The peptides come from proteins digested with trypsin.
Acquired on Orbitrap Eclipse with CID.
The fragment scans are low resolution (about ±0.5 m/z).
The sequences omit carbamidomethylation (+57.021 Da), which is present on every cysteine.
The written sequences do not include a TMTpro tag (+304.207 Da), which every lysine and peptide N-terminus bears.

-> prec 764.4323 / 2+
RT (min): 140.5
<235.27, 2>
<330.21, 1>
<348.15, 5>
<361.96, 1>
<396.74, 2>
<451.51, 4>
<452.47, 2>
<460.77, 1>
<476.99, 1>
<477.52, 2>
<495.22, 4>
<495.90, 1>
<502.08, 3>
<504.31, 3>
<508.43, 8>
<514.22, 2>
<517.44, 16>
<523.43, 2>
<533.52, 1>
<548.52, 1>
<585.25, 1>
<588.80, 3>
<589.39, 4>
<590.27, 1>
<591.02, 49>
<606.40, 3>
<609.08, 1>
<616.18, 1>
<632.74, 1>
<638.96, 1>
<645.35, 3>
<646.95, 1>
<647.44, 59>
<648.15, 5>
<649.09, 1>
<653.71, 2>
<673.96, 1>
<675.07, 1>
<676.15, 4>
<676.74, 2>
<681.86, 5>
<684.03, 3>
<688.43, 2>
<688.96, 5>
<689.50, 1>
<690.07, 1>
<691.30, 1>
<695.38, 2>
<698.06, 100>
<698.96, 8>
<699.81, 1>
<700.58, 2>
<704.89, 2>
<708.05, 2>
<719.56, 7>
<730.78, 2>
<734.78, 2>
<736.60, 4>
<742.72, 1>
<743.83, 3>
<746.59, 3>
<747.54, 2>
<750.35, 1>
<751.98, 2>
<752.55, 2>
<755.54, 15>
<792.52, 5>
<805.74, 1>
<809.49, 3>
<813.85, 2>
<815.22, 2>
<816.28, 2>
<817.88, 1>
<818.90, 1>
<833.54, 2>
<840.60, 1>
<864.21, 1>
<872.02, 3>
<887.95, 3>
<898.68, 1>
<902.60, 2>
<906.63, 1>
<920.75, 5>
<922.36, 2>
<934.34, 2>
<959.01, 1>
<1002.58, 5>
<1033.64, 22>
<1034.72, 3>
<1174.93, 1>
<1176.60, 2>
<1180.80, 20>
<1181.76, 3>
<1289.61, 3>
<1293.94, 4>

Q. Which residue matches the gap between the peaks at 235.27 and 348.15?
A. It works out to 112.88, which fits leucine or isoleucine (L/I) (residue mass 113.08).

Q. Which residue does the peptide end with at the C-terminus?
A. Residue: aspartate (D).

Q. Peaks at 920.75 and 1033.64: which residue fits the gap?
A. The distance between the peaks is 112.89, which fits the residue mass of leucine or isoleucine (L/I), 113.08.

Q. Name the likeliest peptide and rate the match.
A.
1. STLINSLFLTD: 99%

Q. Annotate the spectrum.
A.
235.27 → y2
348.15 → y3
495.22 → y4
606.40 → b3
719.56 → b4
755.54 → precursor-H2O^2+
792.52 → y7-NH3
809.49 → y7
902.60 → b6-H2O
920.75 → b6
1033.64 → b7
1034.72 → b7 13C
1180.80 → b8
1181.76 → b8 13C
1293.94 → b9

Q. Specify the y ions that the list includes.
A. y2, y3, y4 and y7.

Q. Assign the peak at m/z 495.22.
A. Ion y4 is the peak at m/z 495.22: the last 4 residues (FLTD), charge 1+.